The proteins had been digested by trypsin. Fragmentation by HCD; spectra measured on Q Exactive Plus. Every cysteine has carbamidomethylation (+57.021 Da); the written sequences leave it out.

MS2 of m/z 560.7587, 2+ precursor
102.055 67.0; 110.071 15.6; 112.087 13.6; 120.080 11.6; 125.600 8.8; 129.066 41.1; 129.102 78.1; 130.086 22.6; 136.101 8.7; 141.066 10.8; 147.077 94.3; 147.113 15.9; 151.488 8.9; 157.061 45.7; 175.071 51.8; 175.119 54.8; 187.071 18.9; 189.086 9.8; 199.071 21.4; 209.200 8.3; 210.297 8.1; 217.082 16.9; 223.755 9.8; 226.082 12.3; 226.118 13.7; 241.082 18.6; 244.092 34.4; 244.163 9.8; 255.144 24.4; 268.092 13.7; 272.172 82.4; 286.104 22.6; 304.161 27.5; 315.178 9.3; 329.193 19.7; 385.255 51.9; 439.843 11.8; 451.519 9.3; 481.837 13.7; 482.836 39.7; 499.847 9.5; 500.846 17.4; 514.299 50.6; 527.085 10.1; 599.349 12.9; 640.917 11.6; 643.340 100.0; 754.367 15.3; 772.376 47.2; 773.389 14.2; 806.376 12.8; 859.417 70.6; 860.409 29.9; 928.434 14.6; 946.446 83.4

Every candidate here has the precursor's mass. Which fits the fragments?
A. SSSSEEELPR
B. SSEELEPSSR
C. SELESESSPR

The peptide is SSSSEEELPR (A). Matched ions (b and y): 9 for A, 3 for B and 3 for C.

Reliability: almost certain
Assignments: imm(E) (102.06) | imm(R-NH3) (112.09) | a2 (147.08) | b2-H2O (157.06) | b2 (175.07) | y1 (175.12) | internal-SE-CO (189.09) | internal-SE-H2O (199.07) | internal-SE (217.08) | b3-H2O (244.09) | y2-NH3 (255.14) | y2 (272.17) | y3 (385.26) | y4 (514.30) | y5 (643.34) | y6-H2O (754.37) | y6 (772.38) | y7 (859.42) | y8-H2O (928.43) | y8 (946.45)